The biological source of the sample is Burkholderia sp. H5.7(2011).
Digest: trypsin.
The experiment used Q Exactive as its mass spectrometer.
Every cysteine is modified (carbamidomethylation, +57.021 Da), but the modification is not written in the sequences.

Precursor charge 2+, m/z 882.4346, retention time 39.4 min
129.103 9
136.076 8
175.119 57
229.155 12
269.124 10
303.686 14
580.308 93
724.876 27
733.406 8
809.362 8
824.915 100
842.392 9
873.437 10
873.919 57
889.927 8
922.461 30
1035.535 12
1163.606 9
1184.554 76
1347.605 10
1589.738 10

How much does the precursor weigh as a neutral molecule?
A neutral mass of 1762.855 Da follows from (m/z − 1.00728) × 2.

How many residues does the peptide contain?
The peptide has 14 residues.

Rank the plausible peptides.
DAEREQILNDYLER
Confidence in the match: confident, 99%

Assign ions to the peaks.
175.119	y1
580.308	y4
922.461	y7
1035.535	y8
1163.606	y9
724.876	y11++
824.915	y13++
842.392	b7
1184.554	b10
1347.605	b11
1589.738	b13
873.919	p-NH3++
136.076	immonium Y